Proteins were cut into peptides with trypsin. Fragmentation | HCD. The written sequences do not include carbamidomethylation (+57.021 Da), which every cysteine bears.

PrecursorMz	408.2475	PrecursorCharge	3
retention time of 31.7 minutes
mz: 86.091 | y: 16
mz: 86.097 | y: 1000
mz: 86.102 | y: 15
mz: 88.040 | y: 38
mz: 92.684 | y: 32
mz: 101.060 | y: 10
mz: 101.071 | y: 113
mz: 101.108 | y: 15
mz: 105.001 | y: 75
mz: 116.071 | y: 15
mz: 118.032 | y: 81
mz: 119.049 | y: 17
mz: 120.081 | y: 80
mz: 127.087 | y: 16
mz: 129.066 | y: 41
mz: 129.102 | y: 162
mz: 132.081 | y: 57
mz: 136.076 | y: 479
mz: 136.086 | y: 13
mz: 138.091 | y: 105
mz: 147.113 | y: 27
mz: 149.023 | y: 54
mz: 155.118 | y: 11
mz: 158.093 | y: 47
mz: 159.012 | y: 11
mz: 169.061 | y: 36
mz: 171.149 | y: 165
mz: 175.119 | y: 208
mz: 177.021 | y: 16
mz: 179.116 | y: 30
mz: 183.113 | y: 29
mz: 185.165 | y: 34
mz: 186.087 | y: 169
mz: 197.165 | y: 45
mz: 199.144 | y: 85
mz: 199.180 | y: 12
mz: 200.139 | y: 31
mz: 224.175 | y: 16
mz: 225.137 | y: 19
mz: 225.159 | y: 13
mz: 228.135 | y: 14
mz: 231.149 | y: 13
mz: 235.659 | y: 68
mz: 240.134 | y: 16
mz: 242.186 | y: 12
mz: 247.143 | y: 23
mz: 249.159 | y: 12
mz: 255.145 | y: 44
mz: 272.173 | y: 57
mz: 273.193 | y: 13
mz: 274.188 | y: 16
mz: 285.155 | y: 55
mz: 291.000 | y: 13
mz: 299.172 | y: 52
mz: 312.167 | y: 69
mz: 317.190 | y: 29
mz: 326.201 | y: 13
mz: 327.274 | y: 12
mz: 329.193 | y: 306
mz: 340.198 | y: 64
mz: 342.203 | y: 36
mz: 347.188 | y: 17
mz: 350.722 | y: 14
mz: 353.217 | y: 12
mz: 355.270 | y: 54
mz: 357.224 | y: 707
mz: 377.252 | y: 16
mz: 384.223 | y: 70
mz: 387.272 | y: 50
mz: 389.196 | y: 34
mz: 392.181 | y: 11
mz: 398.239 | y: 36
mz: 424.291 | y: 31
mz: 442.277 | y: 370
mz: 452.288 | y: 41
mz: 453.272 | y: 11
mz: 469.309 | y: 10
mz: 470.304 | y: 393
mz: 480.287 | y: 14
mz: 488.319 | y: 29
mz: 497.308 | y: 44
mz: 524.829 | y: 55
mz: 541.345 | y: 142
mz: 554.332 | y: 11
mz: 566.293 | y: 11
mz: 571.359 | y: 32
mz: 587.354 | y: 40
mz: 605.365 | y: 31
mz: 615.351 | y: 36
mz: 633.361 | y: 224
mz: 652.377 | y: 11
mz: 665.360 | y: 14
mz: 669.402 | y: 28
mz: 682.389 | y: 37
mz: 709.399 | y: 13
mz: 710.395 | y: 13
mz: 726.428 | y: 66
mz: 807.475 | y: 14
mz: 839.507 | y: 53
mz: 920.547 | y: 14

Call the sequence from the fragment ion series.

Taking the precursor at m/z 408.2475 with its charge of 3+, we get a neutral mass of 1221.721 Da.

y series, read from the C-terminus, starting from water plus a proton (19.018):
y1 175.119: +156.101 = R
y2 272.173: +97.054 = P
y3 329.193: +57.020 = G
y4 442.277: +113.084 = L/I
y5 541.345: +99.068 = V
y6 669.402: +128.057 = Q
y7 726.428: +57.026 = G
y8 839.507: +113.079 = L/I
Step from the final y ion to the whole peptide (MH+): 383.22 = an unresolved gap

The b series is read from the N-terminus and starts from a proton (1.007):
b2 199.144: +198.137 = maybe V + V
b4 384.223: +185.079 = a gap that fits A + N, or G + Q (order open)
b5 497.308: +113.085 = L/I
b6 554.332: +57.024 = G
b7 682.389: +128.057 = Q

Together the steps give (198.137 Da)(185.079 Da)LGQVLGPR, with each open stretch written as its mass. Leu and Ile weigh the same, so both are written L.

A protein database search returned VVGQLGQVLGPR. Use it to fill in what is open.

VV accounts for the 198.137 gap (calc. 198.137).
GQ accounts for the 185.079 gap (calc. 185.080).
Calculated mass 1221.719 Da; observed 1221.721 Da.

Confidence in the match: 99%
Assigned peaks: 86.097: Imm-L/I, 101.071: Imm-Q, 158.093: y(1)-NH3, 171.149: a(2), 175.119: y(1), 199.144: b(2), 255.145: y(2)-NH3, 272.173: y(2), 285.155: internal VGQ, 299.172: internal GQL, 312.167: y(3)-NH3, 329.193: y(3), 342.203: y(10)+++, 384.223: b(4), 398.239: internal VGQL, 442.277: y(4), 497.308: b(5), 541.345: y(5), 554.332: b(6), 652.377: y(6)-NH3, 665.360: b(7)-NH3, 669.402: y(6), 682.389: b(7), 709.399: y(7)-NH3, 726.428: y(7), 839.507: y(8)